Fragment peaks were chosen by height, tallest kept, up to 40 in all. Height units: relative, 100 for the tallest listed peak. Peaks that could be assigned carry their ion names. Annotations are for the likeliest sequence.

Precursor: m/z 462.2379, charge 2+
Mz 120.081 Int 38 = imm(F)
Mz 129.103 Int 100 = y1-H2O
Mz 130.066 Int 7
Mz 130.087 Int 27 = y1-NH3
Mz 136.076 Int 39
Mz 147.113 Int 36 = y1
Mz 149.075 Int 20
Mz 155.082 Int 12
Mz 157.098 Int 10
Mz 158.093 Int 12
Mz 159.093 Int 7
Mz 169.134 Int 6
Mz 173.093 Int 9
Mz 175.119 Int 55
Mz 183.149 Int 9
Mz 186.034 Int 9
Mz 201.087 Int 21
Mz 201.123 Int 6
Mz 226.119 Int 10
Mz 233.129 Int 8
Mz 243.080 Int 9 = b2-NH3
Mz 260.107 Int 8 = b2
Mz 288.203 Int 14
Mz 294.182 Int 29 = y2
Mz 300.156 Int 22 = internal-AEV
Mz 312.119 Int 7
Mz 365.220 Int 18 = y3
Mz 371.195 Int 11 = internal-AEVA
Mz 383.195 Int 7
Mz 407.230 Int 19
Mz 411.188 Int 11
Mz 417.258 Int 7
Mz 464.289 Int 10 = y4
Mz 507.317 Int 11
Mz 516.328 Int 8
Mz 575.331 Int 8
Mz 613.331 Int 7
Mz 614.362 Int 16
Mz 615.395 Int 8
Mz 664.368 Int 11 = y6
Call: MQAEVAFK
P(correct): 0.99
Also possible: none
PTMs: none; Monoisotopic mass: 922.4582 Da; Precursor error: +3.3 ppm; Bond coverage: 5 of 7; Organism: Homo sapiens; Observed mass: 922.461 Da; Order not fixed by the main ion series: M1-Q2, A3-E4

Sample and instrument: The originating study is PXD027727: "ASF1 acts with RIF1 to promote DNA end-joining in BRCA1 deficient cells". Biological source: Homo sapiens. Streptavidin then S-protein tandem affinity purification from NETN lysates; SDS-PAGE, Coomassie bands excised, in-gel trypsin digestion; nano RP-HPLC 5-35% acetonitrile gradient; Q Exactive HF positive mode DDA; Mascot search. The proteins underwent trypsin digestion. Measured on Q Exactive HF (HCD).